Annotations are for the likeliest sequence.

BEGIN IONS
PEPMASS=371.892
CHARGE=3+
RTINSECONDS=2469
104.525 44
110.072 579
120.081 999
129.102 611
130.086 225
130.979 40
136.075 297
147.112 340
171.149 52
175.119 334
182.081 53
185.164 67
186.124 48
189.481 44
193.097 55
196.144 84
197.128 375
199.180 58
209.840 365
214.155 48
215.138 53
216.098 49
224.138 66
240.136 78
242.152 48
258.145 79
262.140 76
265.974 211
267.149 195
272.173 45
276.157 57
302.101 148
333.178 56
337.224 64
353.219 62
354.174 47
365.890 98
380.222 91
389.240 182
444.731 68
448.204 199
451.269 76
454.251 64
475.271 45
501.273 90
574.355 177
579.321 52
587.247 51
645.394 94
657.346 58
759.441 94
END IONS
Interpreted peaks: y(1) +K (147.112), y(2) +E (276.157), y(3) +I (389.240), y(5) +GK (574.355), y(6) +A (645.394), y(7) +N (759.441), y(7)++ (380.222), b(2) +QL (242.152), y(1)-H2O (129.102), y(1)-NH3 (130.086), y(2)-H2O (258.145), b(2)-H2O (224.138), b(3)-H2O (337.224), b(4)-H2O (451.269), b(6)-H2O (579.321), b(9)-H2O++ (475.271), a(2) (214.155), prec-H2O+++ (365.890)
What it could be:
- QLINAGKIEK, probability 0.99
Formula: C49H88N14O15 | Calculated mass: 1112.6554 Da | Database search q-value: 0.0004 | Protein's organism: Liquorilactobacillus hordei | Residues whose order the peaks leave open: Q1-L2, G6-K7

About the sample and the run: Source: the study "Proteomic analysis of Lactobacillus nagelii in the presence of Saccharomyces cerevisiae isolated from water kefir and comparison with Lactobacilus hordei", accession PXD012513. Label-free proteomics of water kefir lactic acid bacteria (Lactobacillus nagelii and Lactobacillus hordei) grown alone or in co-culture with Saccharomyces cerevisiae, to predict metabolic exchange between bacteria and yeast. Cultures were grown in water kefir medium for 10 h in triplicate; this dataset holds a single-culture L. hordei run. Sample details: organism: Liquorilactobacillus hordei; strain: TMW 1.1822; material: whole culture cells; treatment: none (single culture); time: 10 hour; medium: water kefir medium. Protease for the digest: trypsin. The fragmentation method was HCD, and the measurements were made on Q Exactive HF.